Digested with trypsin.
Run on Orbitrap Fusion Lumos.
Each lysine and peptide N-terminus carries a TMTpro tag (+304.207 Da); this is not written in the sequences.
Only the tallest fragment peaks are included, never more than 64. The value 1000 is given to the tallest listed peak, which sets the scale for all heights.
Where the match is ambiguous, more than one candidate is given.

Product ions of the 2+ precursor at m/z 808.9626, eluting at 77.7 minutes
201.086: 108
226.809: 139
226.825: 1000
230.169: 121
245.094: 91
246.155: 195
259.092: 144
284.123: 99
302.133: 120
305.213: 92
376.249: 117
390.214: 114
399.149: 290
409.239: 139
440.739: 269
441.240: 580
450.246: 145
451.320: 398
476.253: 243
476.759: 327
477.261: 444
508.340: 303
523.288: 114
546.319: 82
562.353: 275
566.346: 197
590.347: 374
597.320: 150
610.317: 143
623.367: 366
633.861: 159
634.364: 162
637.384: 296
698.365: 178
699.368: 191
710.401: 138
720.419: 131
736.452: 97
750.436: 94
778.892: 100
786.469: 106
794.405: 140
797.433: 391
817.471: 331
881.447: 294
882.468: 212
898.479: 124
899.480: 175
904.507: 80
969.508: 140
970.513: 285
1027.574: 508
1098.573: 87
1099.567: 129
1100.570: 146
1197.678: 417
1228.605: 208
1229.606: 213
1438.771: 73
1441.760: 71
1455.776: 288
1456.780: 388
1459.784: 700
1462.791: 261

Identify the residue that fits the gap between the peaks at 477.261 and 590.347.
For a gap of 113.086, the match is leucine or isoleucine (L/I), with residue mass 113.084.

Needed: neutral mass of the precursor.
It is 1615.911 Da, since (m/z − 1.00728) × 2 gives that value.

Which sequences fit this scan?
DGIPVLLETEAR
Posterior probability: 99%
Runners-up: n/a

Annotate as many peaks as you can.
y2 246.16
tag ion 305.21
b2 477.26
a3 562.35
b3 590.35
b5 786.47
y9 1027.57
y11 1197.68
Likely also present: YETVTAEELLSPM(+15.99)ADK (3+), giving y1 451.32, y2 566.35, b2 597.32, y3 637.38, b3 698.37, b4 797.43, b5 898.48